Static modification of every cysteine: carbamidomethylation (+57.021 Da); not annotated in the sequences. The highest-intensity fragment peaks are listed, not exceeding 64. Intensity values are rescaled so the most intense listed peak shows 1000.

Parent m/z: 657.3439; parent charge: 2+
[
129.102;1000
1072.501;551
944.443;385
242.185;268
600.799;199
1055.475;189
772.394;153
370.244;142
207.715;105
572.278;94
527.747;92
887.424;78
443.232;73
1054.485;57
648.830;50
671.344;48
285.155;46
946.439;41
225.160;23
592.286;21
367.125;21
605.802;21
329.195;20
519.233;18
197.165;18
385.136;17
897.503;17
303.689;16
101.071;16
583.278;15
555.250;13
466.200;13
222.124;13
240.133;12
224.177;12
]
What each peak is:
mz,ion
329.195,y3
443.232,y4
572.278,y5
671.344,y6
772.394,y7
887.424,y8
944.443,y9
1072.501,y10
600.799,y11++
242.185,b2
370.244,b3
555.250,y5-NH3
1054.485,y10-H2O
1055.475,y10-NH3
527.747,y10-H2O++
592.286,y11-NH3++
224.177,b2-H2O
225.160,b2-NH3
648.830,precursor-NH3++
101.071,imm. Q
Peptide: LKQGDTVENGPR (prob. 99%)
Modifications: none
Monoisotopic mass: 1312.6735 Da
Explained intensity: 64%
Source protein: Large ribosomal subunit protein uL2 (rplB, A0A9R0NRE5)
Species: Amycolatopsis mediterranei
Neutral mass: 1312.673 Da
Residues the ladder does not order: G10-R12

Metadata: The biological material was derived from Amycolatopsis mediterranei S699. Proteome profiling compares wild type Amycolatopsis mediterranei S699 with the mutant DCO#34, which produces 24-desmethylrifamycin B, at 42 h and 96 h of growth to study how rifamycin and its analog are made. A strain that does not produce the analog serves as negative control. Proteins were subjected to digestion with trypsin. Spectra were acquired on Q Exactive.